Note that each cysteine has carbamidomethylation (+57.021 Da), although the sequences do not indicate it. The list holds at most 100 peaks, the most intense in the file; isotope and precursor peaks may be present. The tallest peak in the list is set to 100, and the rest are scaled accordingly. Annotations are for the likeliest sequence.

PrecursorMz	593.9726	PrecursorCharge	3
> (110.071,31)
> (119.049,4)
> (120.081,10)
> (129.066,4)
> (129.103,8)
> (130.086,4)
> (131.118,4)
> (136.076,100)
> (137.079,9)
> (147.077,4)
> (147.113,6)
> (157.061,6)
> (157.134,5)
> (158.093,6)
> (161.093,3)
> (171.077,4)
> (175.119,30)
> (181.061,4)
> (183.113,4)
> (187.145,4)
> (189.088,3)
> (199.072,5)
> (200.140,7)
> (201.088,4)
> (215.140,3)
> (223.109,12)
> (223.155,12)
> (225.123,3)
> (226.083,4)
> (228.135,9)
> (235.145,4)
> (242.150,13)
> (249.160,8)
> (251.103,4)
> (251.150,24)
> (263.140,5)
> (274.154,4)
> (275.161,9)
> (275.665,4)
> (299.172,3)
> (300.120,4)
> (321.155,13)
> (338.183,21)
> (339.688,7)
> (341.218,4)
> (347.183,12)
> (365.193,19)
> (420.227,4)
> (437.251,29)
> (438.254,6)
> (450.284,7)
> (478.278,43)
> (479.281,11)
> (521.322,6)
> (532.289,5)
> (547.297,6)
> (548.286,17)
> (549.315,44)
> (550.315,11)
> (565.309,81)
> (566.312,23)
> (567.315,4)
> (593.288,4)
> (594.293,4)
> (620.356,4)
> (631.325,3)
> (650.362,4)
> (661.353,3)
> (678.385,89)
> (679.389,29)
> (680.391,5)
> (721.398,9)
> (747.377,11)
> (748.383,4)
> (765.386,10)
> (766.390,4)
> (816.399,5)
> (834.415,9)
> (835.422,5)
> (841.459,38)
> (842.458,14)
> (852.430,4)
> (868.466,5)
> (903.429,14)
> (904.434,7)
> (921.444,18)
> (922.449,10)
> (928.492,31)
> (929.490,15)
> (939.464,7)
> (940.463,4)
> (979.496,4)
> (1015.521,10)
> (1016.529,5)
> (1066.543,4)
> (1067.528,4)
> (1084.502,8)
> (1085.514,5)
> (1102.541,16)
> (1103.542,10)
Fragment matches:
m/z 110.071: Imm-H
m/z 136.076: Imm-Y
m/z 137.079: Imm-Y M+1
m/z 158.093: y_1-NH3
m/z 175.119: y_1
m/z 200.140: internal-LN-CO
m/z 201.088: internal-AE
m/z 223.109: internal-SY-CO
m/z 223.155: a_2
m/z 228.135: internal-LN
m/z 235.145: internal-VY-CO
m/z 242.150: internal-IQ
m/z 251.103: internal-SY
m/z 251.150: b_2
m/z 263.140: internal-VY
m/z 275.161: b_5²⁺
m/z 275.665: b_5²⁺ M+1
m/z 299.172: internal-NLA
m/z 321.155: y_2-NH3
m/z 338.183: y_2
m/z 341.218: internal-LNL
m/z 347.183: b_3-H2O
m/z 365.193: b_3
m/z 420.227: y_3-NH3
m/z 437.251: y_3
m/z 438.254: y_3 M+1
m/z 450.284: a_4
m/z 478.278: b_4
m/z 479.281: b_4 M+1
m/z 521.322: a_5
m/z 532.289: b_5-NH3
m/z 547.297: y_4-H2O
m/z 548.286: y_4-NH3
m/z 549.315: b_5
m/z 550.315: b_5 M+1
m/z 565.309: y_4
m/z 566.312: y_4 M+1
m/z 567.315: y_4 M+2
m/z 678.385: y_5
m/z 679.389: y_5 M+1
m/z 680.391: y_5 M+2
m/z 747.377: b_7-H2O
m/z 748.383: b_7-H2O M+1
m/z 765.386: b_7
m/z 766.390: b_7 M+1
m/z 834.415: b_8-H2O
m/z 835.422: b_8-H2O M+1
m/z 841.459: y_6
m/z 842.458: y_6 M+1
m/z 852.430: b_8
m/z 921.444: b_9-H2O
m/z 922.449: b_9-H2O M+1
m/z 928.492: y_7
m/z 929.490: y_7 M+1
m/z 939.464: b_9
m/z 940.463: b_9 M+1
m/z 1015.521: y_8
m/z 1016.529: y_8 M+1
m/z 1084.502: b_10-H2O
m/z 1085.514: b_10-H2O M+1
m/z 1102.541: y_9
m/z 1103.542: y_9 M+1
Candidates:
1. HLNLAESSSYIQVYR | 0.99
Modifications: none | Precursor error: +0.5 ppm | Backbone bonds with an ion: 13 of 14 | Protein match: Protein kinase C and casein kinase substrate in neurons protein 1 (PACSIN1, G1T140) | Location: 255-269 | Precursor neutral mass: 1778.896 Da

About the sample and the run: Sample: Oryctolagus cuniculus. Digestion of the proteins employed trypsin. The instrument in this experiment was Orbitrap Exploris 240.